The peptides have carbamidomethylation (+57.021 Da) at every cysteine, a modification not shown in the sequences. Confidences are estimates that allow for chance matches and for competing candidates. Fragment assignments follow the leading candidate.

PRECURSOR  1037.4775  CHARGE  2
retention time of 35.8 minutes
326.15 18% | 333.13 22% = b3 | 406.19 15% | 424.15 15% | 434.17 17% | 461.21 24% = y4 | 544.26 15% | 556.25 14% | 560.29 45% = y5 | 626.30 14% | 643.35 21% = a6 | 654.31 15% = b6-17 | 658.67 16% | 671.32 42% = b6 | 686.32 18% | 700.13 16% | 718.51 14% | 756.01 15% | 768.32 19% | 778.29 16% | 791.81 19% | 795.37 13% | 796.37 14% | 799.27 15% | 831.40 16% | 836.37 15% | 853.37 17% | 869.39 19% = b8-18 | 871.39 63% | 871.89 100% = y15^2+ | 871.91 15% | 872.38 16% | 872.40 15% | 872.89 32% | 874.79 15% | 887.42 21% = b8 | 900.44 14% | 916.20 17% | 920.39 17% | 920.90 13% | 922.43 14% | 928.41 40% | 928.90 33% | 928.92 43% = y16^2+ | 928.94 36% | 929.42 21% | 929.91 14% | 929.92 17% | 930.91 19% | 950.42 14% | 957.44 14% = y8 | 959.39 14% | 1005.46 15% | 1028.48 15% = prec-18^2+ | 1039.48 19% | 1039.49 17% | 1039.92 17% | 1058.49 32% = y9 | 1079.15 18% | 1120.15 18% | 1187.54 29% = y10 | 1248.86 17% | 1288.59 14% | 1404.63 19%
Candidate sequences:
1) AFNPLQSEETYSM[Oxidation]VTANR, 0.99
PTMs: oxidation on M13; Chemical formula: C88H136N24O32S; Calculated mass: 2072.9473 Da; Precursor mass error: -3.3 ppm; Bond coverage: 8 of 17; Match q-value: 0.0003; From protein: Photosystem II D2 protein (psbD, P31557); Position in protein: 234-251; Observed mass: 2072.940 Da; Order not shown by the fragments: A1-F2, P4-Q6, S7-E8, Y11-M13, T15-R18

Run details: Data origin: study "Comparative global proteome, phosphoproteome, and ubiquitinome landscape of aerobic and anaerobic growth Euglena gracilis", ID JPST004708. The sample under study is from Euglena gracilis. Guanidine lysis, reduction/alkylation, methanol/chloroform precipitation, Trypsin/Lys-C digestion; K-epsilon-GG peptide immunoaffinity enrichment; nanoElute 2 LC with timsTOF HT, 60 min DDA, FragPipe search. Protein cleavage by trypsin. Fragment masses are of low resolution, good to about 0.5 m/z.